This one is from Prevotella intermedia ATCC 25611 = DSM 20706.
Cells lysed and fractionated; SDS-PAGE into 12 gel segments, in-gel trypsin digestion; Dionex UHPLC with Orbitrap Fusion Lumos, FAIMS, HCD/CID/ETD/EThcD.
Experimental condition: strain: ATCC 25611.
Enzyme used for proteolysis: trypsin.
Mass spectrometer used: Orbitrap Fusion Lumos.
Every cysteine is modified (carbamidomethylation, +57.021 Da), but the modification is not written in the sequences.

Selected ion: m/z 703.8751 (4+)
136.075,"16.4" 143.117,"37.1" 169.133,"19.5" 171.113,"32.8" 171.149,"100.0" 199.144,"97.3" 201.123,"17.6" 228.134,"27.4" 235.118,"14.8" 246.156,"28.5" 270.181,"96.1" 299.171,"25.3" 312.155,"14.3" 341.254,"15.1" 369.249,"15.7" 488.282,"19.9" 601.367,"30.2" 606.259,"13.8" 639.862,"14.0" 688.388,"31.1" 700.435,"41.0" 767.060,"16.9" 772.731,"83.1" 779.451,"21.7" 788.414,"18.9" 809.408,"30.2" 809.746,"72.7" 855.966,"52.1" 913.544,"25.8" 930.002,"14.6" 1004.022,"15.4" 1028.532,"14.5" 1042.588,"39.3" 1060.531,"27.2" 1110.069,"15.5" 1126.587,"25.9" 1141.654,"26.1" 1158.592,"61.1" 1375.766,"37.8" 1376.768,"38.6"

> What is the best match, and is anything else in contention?
VVAVQPVDM[Oxidation]FPHTPHVENVVLLEAR
Match confidence: 99%

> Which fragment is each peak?
143.117 -> int. VA-CO, 171.113 -> int. VA, 171.149 -> a2, 199.144 -> b2, 228.134 -> int. VQ, 235.118 -> int. PH, 246.156 -> y2, 270.181 -> b3, 299.171 -> int. AVQ, 312.155 -> int. PVD, 341.254 -> a4, 369.249 -> b4, 488.282 -> y4, 601.367 -> y5, 606.259 -> int. PVDM[Oxidation]F, 639.862 -> y11++, 688.388 -> y12++, 700.435 -> y6, 772.731 -> y20+++, 855.966 -> y15++, 913.544 -> y8, 1028.532 -> y18-CH4SO++, 1042.588 -> y9, 1060.531 -> y18++, 1110.069 -> y19++, 1126.587 -> y20-CH4SO++, 1141.654 -> y10, 1158.592 -> y20++, 1375.766 -> y12, 1376.768 -> y12 iso1

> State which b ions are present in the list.
b2, b3 and b4.

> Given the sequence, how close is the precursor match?
Compared with the calculated m/z (703.8758), the error amounts to -1.0 ppm.